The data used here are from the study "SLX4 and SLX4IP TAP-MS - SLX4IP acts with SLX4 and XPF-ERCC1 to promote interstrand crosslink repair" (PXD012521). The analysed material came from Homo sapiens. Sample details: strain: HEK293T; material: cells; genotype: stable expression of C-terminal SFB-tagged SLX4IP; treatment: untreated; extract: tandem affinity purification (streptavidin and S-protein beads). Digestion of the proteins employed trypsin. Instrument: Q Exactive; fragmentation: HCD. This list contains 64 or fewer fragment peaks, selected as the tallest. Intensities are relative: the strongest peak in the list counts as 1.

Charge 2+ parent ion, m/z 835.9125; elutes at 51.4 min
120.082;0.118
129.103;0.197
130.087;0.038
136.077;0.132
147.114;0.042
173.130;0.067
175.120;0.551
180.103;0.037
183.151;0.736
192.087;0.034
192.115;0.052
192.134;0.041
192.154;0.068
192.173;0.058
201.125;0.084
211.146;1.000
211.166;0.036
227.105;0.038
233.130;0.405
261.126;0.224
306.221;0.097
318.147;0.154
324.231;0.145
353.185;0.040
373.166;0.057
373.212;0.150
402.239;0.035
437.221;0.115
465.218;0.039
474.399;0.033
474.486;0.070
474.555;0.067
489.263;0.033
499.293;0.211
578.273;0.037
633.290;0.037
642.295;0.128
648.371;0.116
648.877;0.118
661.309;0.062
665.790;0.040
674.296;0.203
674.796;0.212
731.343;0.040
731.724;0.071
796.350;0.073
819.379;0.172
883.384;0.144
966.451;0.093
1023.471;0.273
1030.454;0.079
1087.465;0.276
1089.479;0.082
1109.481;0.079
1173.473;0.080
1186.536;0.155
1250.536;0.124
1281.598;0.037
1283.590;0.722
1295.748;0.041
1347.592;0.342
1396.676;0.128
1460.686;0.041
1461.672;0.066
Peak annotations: y_1 +R = 175.120, y_4 +QGW[+31.9898] = 578.273, y_6 +AM[+15.9949] = 796.350, y_7 +S = 883.384, y_8 +F = 1030.454, y_9 +G = 1087.465, y_10 +Y = 1250.536, y_11 +P = 1347.592, y_11 2+ = 674.296, y_12 +L = 1460.686, b_2 +LP = 211.146, b_3 +L = 324.231, y_5-CH4SO = 661.309, y_7-CH4SO = 819.379, y_8-CH4SO = 966.451, y_9-CH4SO = 1023.471, y_10-CH4SO = 1186.536, y_11-CH4SO = 1283.590, y_11-CH4SO 2+ = 642.295, y_11-NH3 2+ = 665.790, y_12-CH4SO = 1396.676, b_3-H2O = 306.221, a_2 = 183.151, int PY-CO = 233.130, int PY = 261.126, int PYG = 318.147, int PYGF = 465.218, imm. F = 120.082, imm. Y = 136.077, y_11 2+ isotope = 674.796
Call: LPLPYGFSAM[+15.9949]QGW[+31.9898]R
Confidence in the match: probable
Mods: oxidation on M10 and dioxidation on W13; Molecular formula: C77H111N19O21S; Bond coverage: 9 of 13; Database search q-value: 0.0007; Protein match: Protein phosphatase 1G (PPM1G, O15355); Precursor neutral mass: 1669.810 Da; Order not fixed by the main ion series: L1-P2, A9-M10, Q11-W13